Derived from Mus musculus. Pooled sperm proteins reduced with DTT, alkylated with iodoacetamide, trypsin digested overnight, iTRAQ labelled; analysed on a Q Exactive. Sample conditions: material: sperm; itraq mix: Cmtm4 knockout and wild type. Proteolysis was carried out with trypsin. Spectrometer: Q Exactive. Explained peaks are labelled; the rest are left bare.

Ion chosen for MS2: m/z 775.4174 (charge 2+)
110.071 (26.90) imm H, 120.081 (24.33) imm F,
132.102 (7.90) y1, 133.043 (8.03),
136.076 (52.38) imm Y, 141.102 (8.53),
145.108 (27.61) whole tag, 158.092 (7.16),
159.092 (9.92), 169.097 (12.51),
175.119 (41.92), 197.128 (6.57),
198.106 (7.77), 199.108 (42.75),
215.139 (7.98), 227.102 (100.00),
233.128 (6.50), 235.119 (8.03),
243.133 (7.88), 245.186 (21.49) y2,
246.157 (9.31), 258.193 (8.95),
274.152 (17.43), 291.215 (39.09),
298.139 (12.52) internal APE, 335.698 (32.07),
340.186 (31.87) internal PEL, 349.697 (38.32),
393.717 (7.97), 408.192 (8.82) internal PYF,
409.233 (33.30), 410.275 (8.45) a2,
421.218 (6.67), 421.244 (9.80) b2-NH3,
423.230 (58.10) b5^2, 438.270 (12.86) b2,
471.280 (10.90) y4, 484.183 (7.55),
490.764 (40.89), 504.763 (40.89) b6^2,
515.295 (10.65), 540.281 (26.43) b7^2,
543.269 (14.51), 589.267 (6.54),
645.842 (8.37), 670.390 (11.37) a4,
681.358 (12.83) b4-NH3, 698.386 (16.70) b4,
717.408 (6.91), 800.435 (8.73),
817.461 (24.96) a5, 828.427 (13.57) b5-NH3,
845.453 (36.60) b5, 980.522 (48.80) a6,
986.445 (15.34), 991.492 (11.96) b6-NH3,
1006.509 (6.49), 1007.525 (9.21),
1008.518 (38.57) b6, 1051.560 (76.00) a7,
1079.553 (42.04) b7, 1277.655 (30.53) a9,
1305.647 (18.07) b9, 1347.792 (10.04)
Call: (itraq4)-RHPYFYAPELL, probability 0.99
Theoretical neutral mass: 1548.8211 Da
Bond coverage: 7 of 10
Measured neutral mass: 1548.820 Da
Specificity: one end was not made by the enzyme